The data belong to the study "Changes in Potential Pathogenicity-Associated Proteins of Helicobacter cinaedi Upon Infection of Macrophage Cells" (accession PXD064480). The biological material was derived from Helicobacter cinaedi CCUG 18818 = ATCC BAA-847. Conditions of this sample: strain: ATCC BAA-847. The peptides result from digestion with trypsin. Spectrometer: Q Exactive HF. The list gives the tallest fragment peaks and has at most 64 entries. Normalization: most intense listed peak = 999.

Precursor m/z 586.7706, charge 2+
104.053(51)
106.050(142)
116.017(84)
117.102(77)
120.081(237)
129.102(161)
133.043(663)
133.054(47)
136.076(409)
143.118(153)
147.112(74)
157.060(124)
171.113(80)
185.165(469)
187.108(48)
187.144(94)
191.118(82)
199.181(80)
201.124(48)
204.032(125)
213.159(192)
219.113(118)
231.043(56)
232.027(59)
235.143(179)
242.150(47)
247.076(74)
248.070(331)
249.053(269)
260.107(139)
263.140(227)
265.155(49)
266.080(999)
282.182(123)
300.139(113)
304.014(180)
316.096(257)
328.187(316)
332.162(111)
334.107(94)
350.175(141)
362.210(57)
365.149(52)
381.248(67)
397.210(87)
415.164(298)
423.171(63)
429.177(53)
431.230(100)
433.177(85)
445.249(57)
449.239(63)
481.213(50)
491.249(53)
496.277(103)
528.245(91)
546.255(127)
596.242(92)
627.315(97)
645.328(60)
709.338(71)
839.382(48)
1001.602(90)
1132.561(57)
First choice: LVDMSVYVC[Carbamidomethyl]S
Chance of being right: 0.99
Molecular formula: C50H81N11O17S2 | Monoisotopic mass: 1171.5253 Da | Mass error: +1.1 ppm | Share of listed intensity explained: 50% | Backbone bonds with an ion: 7 of 9 | Taxon: Helicobacter cinaedi | Precursor neutral mass: 1171.527 Da | Order not fixed by the main ion series: L1-V2, M4-S5
Interpreted peaks:
mz,ion
104.05,imm. M
106.05,y1
133.04,imm. C(cam)
136.08,imm. Y
185.17,a2
213.16,b2
248.07,y2-H2O
266.08,y2
316.10,internal DMS-H2O
328.19,b3
334.11,internal DMS
362.21,internal VYV
365.15,y3
423.17,internal YVC[Carbamidomethyl]
433.18,internal VDMS
449.24,internal SVYV
481.21,internal MSVY
528.25,b5-H2O
546.26,b5
627.32,b6-H2O
645.33,b6